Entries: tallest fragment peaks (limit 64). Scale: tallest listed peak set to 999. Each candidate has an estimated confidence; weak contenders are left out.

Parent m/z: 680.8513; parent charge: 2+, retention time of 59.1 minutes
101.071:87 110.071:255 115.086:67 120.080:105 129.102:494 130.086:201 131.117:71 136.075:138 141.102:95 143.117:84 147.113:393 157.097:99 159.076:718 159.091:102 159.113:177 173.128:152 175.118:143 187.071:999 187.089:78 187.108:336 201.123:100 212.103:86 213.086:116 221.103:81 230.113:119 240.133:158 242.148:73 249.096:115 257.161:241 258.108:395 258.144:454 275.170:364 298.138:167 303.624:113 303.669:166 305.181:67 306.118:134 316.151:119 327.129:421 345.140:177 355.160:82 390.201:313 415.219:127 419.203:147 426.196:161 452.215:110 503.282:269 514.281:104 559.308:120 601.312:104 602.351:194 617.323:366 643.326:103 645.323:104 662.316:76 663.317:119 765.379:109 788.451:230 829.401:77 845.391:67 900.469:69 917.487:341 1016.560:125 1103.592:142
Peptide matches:
- DAASVEK[Carboxymethyl]VLDQK, 75%
Measured neutral mass: 1359.688 Da
Peak annotations:
mz,ion
147.11,y(1)
275.17,y(2)
390.20,y(3)
503.28,y(4)
602.35,y(5)
788.45,y(6)
917.49,y(7)
1016.56,y(8)
1103.59,y(9)
187.07,b(2)
258.11,b(3)
345.14,b(4)
129.10,y(1)-18
130.09,y(1)-17
257.16,y(2)-18
258.14,y(2)-17
900.47,y(7)-17
327.13,b(4)-18
426.20,b(5)-18
159.08,a(2)
230.11,a(3)
159.11,int(SV-28)
187.11,int(SV)
298.14,int(EK[Carboxymethyl]-18)
316.15,int(EK[Carboxymethyl])
415.22,int(VEK[Carboxymethyl])
101.07,immonium Q

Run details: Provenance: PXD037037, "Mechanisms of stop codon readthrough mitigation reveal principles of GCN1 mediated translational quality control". The study's record names Caenorhabditis elegans and Homo sapiens. The proteins had been digested by trypsin. Acquired on Q Exactive HF with HCD.